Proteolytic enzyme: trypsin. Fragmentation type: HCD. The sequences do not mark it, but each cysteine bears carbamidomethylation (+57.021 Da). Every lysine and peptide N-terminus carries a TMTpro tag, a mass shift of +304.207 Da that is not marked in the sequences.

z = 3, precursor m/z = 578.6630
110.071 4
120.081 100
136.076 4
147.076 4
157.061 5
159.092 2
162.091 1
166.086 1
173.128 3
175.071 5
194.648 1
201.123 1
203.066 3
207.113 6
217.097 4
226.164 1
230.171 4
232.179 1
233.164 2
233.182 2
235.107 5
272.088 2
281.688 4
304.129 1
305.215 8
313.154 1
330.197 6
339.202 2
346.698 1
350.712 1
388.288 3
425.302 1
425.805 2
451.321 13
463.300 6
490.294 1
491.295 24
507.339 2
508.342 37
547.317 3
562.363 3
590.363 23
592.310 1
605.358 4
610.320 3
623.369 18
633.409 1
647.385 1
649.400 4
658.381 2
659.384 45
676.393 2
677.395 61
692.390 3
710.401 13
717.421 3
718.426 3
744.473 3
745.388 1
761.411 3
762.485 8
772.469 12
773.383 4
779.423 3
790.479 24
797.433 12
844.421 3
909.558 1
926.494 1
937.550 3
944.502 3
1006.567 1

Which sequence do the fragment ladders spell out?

Precursor neutral mass is 1732.967 Da (m/z 578.6630, charge state 3+).

Reading from the C-terminal end, the y series starts at water plus a proton (19.018):
y1 451.321: +432.303 = K(+304.21)
y2 508.342: +57.021 = G
y3 623.369: +115.027 = D
y4 710.401: +87.032 = S
y5 797.433: +87.032 = S
y6 944.502: +147.069 = F
Last y ion to whole peptide (MH+): 789.47 = unidentified residues

b ladder, read from the N-terminal end, beginning with a proton (1.007):
b1 491.295: +490.288 = W with the terminal +304.21
b2 590.363: +99.068 = V
b3 677.395: +87.032 = S
b4 790.479: +113.084 = L/I
b5 937.550: +147.071 = F

So the match is WVSIFSSDGK, and its mass works out to 1732.965 Da. These steps cannot tell L from I.

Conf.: 99%
Labelled peaks: 451.321 -> y1 +K; 226.164 -> y1²⁺; 508.342 -> y2 +G; 623.369 -> y3 +D; 710.401 -> y4 +S; 797.433 -> y5 +S; 944.502 -> y6 +F; 491.295 -> b1 +W; 590.363 -> b2 +V; 677.395 -> b3 +S; 790.479 -> b4 +I; 937.550 -> b5 +F; 605.358 -> y3-H2O; 692.390 -> y4-H2O; 346.698 -> y4-H2O²⁺; 779.423 -> y5-H2O; 926.494 -> y6-H2O; 659.384 -> b3-H2O; 772.469 -> b4-H2O; 1006.567 -> b6-H2O; 463.300 -> a1; 562.363 -> a2; 649.400 -> a3; 762.485 -> a4; 909.558 -> a5; 147.076 -> int SS-CO; 157.061 -> int SS-H2O; 173.128 -> int SI-CO; 175.071 -> int SS; 201.123 -> int SI; 203.066 -> int SD; 207.113 -> int FS-CO; 217.097 -> int FS-H2O; 235.107 -> int FS; 120.081 -> immonium F; 159.092 -> immonium W; 305.215 -> cleaved tag